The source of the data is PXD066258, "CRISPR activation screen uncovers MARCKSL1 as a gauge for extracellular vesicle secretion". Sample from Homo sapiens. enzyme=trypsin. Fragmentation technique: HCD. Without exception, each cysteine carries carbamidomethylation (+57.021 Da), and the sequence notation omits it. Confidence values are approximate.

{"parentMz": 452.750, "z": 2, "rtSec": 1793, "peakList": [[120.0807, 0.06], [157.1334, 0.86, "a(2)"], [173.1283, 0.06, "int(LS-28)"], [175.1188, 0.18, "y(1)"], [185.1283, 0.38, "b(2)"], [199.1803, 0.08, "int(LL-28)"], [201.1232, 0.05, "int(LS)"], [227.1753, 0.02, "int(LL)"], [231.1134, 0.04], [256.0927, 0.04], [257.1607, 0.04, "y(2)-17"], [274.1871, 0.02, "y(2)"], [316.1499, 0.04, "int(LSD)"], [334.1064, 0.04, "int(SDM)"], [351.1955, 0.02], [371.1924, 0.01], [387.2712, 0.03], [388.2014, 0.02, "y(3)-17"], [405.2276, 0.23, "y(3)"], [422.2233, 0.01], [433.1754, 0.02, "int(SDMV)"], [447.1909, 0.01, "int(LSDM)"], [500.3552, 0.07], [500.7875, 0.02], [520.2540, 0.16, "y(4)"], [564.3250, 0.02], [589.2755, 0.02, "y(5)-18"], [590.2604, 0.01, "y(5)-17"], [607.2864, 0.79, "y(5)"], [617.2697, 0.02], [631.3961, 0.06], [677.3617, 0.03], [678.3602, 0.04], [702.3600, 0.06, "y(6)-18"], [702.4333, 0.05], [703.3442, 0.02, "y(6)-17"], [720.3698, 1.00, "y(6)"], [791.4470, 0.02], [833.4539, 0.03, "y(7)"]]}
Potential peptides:
1. ALLSDMVR | very strong
Modifications: none | Molecular formula: C38H69N11O12S | Calculated monoisotopic mass: 903.4848 Da | Share of listed intensity explained: 89% | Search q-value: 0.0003 | From protein: Transcription elongation regulator 1 (TCERG1, O14776) | Position in protein: 905-912 | Species: Homo sapiens | Precursor neutral mass: 903.485 Da | Stretches of unproven order: none